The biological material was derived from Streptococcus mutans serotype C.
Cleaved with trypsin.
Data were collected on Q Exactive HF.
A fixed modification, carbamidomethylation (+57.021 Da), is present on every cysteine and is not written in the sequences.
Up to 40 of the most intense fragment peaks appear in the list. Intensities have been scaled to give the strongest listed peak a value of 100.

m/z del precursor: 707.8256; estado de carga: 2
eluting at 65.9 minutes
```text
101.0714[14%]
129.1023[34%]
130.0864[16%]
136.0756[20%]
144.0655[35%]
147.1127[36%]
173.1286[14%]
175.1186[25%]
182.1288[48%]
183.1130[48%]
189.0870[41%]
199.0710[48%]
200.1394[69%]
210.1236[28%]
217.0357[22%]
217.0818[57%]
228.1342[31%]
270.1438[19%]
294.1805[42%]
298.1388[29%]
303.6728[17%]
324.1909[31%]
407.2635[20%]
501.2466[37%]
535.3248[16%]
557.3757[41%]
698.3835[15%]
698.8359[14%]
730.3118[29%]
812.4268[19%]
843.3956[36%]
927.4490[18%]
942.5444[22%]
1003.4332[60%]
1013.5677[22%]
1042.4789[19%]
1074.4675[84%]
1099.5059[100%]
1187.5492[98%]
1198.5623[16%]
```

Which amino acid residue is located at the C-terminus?
Lysine (K).

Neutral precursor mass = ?
Taking the proton mass 1.00728 off the m/z and then multiplying by 2 gives 1413.637 Da.

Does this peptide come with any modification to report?
No reportable modification.

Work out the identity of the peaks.
- 101.0714: imm Q
- 129.1023: y1-H2O
- 130.0864: y1-NH3
- 136.0756: imm Y
- 147.1127: y1
- 189.0870: a2
- 199.0710: b2-H2O
- 217.0818: b2
- 294.1805: y2
- 298.1388: b3-H2O
- 407.2635: y3
- 535.3248: y4
- 698.3835: y5
- 812.4268: y6
- 927.4490: y7
- 1042.4789: y8
- 1099.5059: y9
- 1198.5623: y10

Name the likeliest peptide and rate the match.
1. DTVGDDNYQIFK (99%)
Likely interfering peptide: QVLACLNDYYR, 2+, precursor 707.84. Ions: y1 175.1186, b2 228.1342, y3 501.2466, y5 730.3118, y6 843.3956, y8 1074.4675, y9 1187.5492